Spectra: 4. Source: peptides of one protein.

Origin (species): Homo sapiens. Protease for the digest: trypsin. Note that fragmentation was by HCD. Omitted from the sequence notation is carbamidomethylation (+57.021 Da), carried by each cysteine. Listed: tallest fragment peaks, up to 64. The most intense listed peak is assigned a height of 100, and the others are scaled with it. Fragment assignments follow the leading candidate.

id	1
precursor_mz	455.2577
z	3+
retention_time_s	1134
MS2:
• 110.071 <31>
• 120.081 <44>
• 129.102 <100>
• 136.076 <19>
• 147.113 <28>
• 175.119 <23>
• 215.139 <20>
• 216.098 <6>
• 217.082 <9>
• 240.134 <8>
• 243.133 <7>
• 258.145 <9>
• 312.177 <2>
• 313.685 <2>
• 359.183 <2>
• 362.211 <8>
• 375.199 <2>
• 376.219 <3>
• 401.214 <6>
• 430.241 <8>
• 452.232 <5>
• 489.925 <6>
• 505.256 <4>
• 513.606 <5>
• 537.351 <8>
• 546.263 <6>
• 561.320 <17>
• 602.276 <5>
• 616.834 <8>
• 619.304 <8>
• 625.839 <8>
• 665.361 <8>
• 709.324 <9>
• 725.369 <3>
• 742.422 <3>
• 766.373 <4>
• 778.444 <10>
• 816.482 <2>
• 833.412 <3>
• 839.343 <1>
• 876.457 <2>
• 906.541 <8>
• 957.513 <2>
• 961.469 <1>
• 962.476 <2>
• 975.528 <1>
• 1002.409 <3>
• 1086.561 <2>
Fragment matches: 120.081 immonium F | 129.102 y1-H2O | 147.113 y1 | 215.139 a2 | 243.133 b2 | 258.145 y2-H2O | 375.199 internal LNF | 561.320 y9++ | 616.834 y10-H2O++ | 625.839 y10++ | 665.361 y5 | 778.444 y6 | 906.541 y7
ID: IESQKLNFKEK (prob. 0.99)

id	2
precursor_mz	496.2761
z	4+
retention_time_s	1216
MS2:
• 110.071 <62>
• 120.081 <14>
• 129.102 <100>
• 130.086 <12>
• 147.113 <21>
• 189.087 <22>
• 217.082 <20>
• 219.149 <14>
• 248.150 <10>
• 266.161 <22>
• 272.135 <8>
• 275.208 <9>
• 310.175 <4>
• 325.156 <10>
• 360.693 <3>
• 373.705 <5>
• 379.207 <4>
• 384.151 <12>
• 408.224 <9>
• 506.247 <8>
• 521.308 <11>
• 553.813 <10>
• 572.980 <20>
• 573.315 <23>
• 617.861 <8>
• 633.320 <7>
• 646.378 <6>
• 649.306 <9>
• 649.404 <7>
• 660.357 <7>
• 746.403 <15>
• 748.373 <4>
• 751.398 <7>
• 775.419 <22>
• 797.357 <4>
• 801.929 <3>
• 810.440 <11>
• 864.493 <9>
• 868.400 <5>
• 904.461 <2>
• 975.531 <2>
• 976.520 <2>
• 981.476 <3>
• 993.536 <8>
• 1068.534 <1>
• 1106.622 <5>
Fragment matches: 110.071 immonium H | 120.081 immonium F | 129.102 y1-H2O | 130.086 y1-NH3 | 147.113 y1 | 189.087 internal ES-CO | 217.082 internal ES | 248.150 b2-H2O | 266.161 b2 | 325.156 b7++ | 384.151 internal PGGGD | 408.224 y3 | 521.308 y4 | 553.813 y9++ | 572.980 y16+++ | 573.315 y16+++ iso1 | 617.861 y10++ | 649.306 b7 | 649.404 y5 | 748.373 b8 | 801.929 y15-NH3++ | 810.440 y15++ | 864.493 y7 | 975.531 y8-H2O | 993.536 y8 | 1106.622 y9
ID: HKPGGGDVKIESQKLNFK (prob. 0.99)

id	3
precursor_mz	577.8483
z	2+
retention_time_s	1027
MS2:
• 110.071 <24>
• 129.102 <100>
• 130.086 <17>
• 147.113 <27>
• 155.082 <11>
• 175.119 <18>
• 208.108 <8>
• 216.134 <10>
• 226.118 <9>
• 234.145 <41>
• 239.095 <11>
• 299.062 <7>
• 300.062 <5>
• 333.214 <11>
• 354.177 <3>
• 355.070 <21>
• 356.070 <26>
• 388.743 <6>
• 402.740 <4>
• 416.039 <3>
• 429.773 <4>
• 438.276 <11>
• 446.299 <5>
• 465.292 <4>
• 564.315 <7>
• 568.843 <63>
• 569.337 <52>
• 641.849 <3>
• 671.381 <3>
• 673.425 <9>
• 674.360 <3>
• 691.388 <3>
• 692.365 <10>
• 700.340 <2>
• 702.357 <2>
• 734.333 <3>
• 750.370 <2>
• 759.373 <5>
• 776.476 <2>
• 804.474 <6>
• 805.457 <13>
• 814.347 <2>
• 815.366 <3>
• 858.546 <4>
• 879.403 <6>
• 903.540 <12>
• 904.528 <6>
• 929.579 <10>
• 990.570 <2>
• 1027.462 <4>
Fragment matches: 129.102 y1-H2O | 130.086 y1-NH3 | 147.113 y1 | 208.108 b2-H2O | 216.134 y2-H2O | 226.118 b2 | 234.145 y2 | 333.214 y3 | 354.177 b4 | 402.740 b8-H2O++ | 429.773 y8++ | 446.299 y4 | 465.292 y9++ | 564.315 b6-NH3 | 568.843 prec-H2O++ | 569.337 prec-NH3++ | 673.425 y6 | 691.388 b7-H2O | 804.474 b8-H2O | 805.457 b8-NH3 | 858.546 y8 | 903.540 b9-H2O | 904.528 b9-NH3 | 929.579 y9 | 990.570 b10-H2O
ID: QPAGKVQIVSK (prob. 0.99)

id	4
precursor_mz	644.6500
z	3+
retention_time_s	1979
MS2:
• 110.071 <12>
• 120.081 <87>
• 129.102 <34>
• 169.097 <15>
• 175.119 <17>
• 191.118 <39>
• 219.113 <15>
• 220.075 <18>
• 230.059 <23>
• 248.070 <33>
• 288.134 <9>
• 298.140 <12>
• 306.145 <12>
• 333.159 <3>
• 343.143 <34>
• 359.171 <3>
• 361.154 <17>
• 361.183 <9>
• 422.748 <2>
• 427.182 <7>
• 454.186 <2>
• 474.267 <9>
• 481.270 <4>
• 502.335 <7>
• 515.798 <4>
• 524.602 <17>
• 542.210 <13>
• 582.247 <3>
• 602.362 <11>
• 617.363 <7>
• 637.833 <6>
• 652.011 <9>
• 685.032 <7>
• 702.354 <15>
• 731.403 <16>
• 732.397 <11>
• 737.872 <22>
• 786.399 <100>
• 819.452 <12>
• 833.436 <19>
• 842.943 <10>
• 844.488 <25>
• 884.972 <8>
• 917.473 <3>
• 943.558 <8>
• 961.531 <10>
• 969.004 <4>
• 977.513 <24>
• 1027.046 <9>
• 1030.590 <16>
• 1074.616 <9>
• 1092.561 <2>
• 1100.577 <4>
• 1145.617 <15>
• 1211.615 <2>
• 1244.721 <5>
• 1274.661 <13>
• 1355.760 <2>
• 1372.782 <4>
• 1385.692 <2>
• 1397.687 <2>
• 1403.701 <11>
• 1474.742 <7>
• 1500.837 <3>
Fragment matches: 169.097 internal PA | 175.119 y1 | 220.075 a2 | 230.059 b2-H2O | 248.070 b2 | 298.140 internal PAE | 333.159 a3 | 343.143 b3-H2O | 361.154 b3 | 361.183 y3 | 422.748 y7++ | 427.182 internal PAEE | 474.267 y4 | 515.798 y9++ | 524.602 y14+++ | 542.210 internal PAEED | 602.362 y5 | 637.833 y11++ | 702.354 y12++ | 731.403 y6 | 737.872 y13++ | 842.943 y15++ | 844.488 y7 | 943.558 y8 | 1030.590 y9 | 1145.617 y10 | 1274.661 y11 | 1385.692 y12-H2O | 1403.701 y12 | 1474.742 y13
ID: CSLPAEEDSVLEKLGER (prob. 0.99)

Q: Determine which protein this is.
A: Microtubule-associated protein 4 (MAP4, P27816).

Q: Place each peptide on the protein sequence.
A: CSLPAEEDSVLEKLGER (635-651), QPAGKVQIVSK (987-997), HKPGGGDVKIESQKLNFK (1047-1064), IESQKLNFKEK (1056-1066).

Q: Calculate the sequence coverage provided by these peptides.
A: 48 of its 1152 residues (4%).